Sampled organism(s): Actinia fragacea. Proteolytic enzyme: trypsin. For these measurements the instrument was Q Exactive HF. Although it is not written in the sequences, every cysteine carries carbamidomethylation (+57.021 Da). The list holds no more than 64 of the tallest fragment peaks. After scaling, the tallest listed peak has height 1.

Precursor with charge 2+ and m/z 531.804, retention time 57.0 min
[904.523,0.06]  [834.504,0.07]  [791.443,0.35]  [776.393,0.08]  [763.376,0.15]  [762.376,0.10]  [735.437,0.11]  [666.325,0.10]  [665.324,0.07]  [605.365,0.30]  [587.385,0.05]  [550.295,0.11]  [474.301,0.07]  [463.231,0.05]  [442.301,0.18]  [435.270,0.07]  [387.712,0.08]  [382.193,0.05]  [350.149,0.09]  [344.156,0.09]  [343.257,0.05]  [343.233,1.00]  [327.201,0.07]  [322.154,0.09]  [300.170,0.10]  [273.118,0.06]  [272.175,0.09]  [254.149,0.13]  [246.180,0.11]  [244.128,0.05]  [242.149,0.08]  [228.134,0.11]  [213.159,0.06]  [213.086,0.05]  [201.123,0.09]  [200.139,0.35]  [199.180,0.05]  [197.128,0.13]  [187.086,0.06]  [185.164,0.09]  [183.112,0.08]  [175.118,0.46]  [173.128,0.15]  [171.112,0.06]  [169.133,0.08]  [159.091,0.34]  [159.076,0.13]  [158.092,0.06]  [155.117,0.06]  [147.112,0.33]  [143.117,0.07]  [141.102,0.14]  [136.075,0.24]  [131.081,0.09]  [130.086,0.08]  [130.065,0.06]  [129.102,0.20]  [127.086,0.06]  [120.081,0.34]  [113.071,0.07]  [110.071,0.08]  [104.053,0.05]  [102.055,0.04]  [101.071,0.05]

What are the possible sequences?
1. ASLWYVPVK | 0.99

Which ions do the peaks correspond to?
147.112 → y(1)
246.180 → y(2)
343.233 → y(3)
442.301 → y(4)
605.365 → y(5)
791.443 → y(6)
904.523 → y(7)
159.076 → b(2)
129.102 → y(1)-H2O
130.086 → y(1)-NH3
387.712 → y(6)-NH3 2+
254.149 → b(3)-H2O
131.081 → a(2)
169.133 → internal VP-CO
173.128 → internal SL-CO
183.112 → internal SL-H2O
197.128 → internal VP
201.123 → internal SL
272.175 → internal LW-CO
300.170 → internal LW
322.154 → internal WY-CO
350.149 → internal WY
463.231 → internal LWY
136.075 → imm Y
159.091 → imm W

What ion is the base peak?
The peak at m/z 343.233 is the ion y(3), which here means the last 3 residues (PVK), charge 1+.

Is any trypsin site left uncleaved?
No missed sites.